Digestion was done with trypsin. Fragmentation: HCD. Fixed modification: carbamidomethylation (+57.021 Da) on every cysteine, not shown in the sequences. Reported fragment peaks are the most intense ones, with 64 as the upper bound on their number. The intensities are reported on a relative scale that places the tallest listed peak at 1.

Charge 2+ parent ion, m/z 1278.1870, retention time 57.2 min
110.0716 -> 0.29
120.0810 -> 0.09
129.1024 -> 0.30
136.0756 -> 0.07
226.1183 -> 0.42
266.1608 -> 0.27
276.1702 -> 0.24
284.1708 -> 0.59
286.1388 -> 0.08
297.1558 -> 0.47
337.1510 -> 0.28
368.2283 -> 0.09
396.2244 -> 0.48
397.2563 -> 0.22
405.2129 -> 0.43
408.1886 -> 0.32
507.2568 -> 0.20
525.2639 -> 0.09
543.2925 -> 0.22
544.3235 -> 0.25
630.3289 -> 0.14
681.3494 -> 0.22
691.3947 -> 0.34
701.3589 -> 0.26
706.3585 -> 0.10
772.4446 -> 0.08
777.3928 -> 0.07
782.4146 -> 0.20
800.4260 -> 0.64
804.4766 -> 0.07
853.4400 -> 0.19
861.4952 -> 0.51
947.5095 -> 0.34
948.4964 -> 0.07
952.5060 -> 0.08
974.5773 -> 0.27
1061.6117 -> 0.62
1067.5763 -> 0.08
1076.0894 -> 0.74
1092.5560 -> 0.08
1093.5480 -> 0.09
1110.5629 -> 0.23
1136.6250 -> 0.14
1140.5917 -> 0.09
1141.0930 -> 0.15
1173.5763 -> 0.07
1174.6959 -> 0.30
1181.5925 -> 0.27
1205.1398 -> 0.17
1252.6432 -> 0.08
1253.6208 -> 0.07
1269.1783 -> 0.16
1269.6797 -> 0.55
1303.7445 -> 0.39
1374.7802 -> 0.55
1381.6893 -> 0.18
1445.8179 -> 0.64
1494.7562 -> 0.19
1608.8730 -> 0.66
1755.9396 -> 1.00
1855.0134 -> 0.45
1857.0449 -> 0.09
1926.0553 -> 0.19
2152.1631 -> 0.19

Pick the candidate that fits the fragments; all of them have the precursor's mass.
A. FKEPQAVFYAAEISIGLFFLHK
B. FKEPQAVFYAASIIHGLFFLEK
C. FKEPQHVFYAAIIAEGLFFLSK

Answer A: FKEPQAVFYAAEISIGLFFLHK.

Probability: 99%
Identified fragments: 110.0716: H immonium; 120.0810: F immonium; 129.1024: y1-H2O; 136.0756: Y immonium; 226.1183: internal-PQ; 266.1608: y2-H2O; 276.1702: b2; 284.1708: y2; 297.1558: internal-PQA; 396.2244: internal-PQAV; 397.2563: y3; 405.2129: b3; 543.2925: internal-PQAVF; 544.3235: y4; 630.3289: b5; 691.3947: y5; 701.3589: b6; 706.3585: internal-PQAVFY; 782.4146: b7-H2O; 800.4260: b7; 804.4766: y6; 861.4952: y7; 947.5095: b8; 974.5773: y8; 1061.6117: y9; 1067.5763: y19-NH3++; 1076.0894: y19++; 1092.5560: b9-H2O; 1093.5480: b9-NH3; 1110.5629: b9; 1136.6250: b20++; 1140.5917: y20++; 1141.0930: y20++ 13C; 1174.6959: y10; 1181.5925: b10; 1205.1398: b21++; 1252.6432: b11; 1269.1783: p-H2O++; 1269.6797: p-NH3++; 1303.7445: y11; 1374.7802: y12; 1381.6893: b12; 1445.8179: y13; 1494.7562: b13; 1608.8730: y14; 1755.9396: y15; 1855.0134: y16; 1926.0553: y17